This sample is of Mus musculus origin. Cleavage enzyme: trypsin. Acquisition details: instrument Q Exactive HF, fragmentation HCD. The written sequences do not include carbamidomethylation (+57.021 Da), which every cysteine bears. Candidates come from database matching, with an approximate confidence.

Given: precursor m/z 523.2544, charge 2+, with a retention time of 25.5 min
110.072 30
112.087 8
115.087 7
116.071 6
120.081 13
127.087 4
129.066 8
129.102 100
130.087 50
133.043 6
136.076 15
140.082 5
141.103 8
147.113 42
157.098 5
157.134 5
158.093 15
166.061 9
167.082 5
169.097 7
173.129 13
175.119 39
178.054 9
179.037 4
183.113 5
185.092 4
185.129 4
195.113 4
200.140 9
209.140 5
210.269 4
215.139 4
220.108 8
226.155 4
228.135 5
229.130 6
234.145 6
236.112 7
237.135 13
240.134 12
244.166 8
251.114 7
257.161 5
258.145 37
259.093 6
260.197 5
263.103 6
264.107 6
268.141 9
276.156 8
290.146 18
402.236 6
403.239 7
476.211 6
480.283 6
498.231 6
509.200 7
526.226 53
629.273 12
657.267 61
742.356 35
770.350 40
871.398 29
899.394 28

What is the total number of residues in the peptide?
8 residues long.

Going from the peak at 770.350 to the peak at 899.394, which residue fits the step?
Difference 129.044, in line with glutamate (E) (residue mass 129.043).

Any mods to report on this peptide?
Yes, it has cyclisation to pyroglutamate on the N-terminus.

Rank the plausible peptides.
[Gln->pyro-Glu]-QREEMLEK, probability 99%

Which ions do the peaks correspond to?
| m/z | ion |
|---|---|
| 112.087 | imm(R-NH3) |
| 129.102 | y1-H2O |
| 130.087 | y1-NH3 |
| 147.113 | y1 |
| 251.114 | b2-NH3 |
| 258.145 | y2-H2O |
| 268.141 | b2 |
| 276.156 | y2 |
| 498.231 | a4 |
| 509.200 | b4-NH3 |
| 526.226 | b4 |
| 629.273 | a5 |
| 657.267 | b5 |
| 742.356 | a6 |
| 770.350 | b6 |
| 871.398 | a7 |
| 899.394 | b7 |

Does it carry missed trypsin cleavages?
Missed after R2; count 1.

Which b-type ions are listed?
b2, b4, b5, b6 and b7.

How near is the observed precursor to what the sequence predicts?
The computed m/z is 523.2528; the error is therefore +3.1 ppm.